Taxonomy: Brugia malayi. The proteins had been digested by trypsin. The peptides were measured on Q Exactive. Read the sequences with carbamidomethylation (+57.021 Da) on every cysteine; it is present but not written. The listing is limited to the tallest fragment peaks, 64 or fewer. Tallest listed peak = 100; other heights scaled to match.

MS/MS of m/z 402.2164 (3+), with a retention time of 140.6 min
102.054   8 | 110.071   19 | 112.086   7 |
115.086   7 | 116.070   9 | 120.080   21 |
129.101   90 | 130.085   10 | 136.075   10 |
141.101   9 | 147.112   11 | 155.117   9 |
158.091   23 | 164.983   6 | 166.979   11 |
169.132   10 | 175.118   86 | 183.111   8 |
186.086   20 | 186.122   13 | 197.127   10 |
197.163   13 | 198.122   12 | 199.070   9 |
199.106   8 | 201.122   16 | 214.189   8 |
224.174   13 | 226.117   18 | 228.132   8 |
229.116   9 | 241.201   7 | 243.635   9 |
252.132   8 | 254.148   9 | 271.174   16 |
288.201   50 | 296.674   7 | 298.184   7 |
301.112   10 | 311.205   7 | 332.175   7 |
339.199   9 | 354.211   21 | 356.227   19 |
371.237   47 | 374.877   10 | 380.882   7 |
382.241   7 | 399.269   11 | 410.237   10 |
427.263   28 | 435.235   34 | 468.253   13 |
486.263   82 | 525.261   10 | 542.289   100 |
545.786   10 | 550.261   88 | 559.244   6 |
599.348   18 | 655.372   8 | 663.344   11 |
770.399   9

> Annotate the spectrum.
175.12 (y1 +R) | 288.20 (y2 +L) | 435.24 (y3 +M(ox)) | 550.26 (y4 +D) | 663.34 (y5 +L) | 332.18 (y5^2) | 356.23 (b3 +KLN) | 427.26 (b4 +A) | 542.29 (b5 +D) | 655.37 (b6 +L) | 770.40 (b7 +D) | 158.09 (y1-NH3) | 271.17 (y2-NH3) | 371.24 (y3-CH4SO) | 486.26 (y4-CH4SO) | 599.35 (y5-CH4SO) | 224.17 (b2-H2O) | 339.20 (b3-NH3) | 410.24 (b4-NH3) | 525.26 (b5-NH3) | 214.19 (a2) | 399.27 (a4) | 380.88 (precursor-CH4SO^3) | 186.09 (internal NA) | 201.12 (internal DL-CO) | 228.13 (internal LN) | 229.12 (internal DL) | 301.11 (internal NAD) | 112.09 (Imm-R-NH3)

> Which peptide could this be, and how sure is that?
KLNADLDM(ox)LR (confidence 0.99)

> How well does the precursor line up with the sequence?
Theory gives m/z 402.2167; the error is then -0.7 ppm.

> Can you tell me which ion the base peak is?
The ion at m/z 542.289 is b5, corresponding to the first 5 residues (KLNAD), charge 1+.